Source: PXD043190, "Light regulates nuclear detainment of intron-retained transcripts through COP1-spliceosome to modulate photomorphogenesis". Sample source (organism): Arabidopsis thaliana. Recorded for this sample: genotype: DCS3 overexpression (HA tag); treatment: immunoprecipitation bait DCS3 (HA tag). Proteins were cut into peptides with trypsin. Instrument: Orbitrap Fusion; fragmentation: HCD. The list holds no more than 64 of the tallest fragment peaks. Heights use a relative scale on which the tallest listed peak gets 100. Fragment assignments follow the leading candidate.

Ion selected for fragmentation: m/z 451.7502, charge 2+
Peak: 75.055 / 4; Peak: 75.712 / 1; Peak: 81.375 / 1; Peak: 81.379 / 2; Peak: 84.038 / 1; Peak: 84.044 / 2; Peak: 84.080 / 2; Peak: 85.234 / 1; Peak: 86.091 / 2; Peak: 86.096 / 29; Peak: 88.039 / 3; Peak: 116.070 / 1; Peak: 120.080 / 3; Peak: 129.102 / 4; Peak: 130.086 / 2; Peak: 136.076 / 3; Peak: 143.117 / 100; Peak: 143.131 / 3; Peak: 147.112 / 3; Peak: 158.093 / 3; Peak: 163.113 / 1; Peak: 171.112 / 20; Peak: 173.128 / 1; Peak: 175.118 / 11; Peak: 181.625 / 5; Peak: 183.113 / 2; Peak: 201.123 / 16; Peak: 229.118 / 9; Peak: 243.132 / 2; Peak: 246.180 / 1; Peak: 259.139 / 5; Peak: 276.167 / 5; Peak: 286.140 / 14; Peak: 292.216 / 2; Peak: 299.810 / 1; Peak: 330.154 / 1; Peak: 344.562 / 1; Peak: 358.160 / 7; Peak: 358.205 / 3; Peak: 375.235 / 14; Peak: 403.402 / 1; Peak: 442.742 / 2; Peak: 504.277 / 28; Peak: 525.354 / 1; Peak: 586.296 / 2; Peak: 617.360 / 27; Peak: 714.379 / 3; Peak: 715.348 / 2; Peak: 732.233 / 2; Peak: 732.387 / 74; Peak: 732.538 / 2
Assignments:
* 143.117 = a2
* 732.387 = y6
* 86.096 = imm L/I
* 504.277 = y4
* 617.360 = y5
* 171.112 = b2
* 201.123 = VT internal
* 375.235 = y3
* 286.140 = b3
* 175.118 = y1
* 229.118 = ID internal
* 358.160 = DLE internal
* 276.167 = y2
* 259.139 = y2-NH3
* 714.379 = y6-H2O
* 158.093 = y1-NH3
* 358.205 = y3-NH3
* 88.039 = imm D
* 243.132 = LE internal
* 442.742 = precursor-H2O++
* 183.113 = VT-H2O internal
* 84.044 = imm E-H2O
* 173.128 = VT-CO internal
First choice: GIDLEVTR
ID confidence: 0.99
Runners-up: -
Mods: none
Monoisotopic mass: 901.4869 Da
Matched intensity: 87%
Backbone bonds with an ion: 6 of 7
Neutral mass: 901.486 Da
Order not shown by the fragments: G1-I2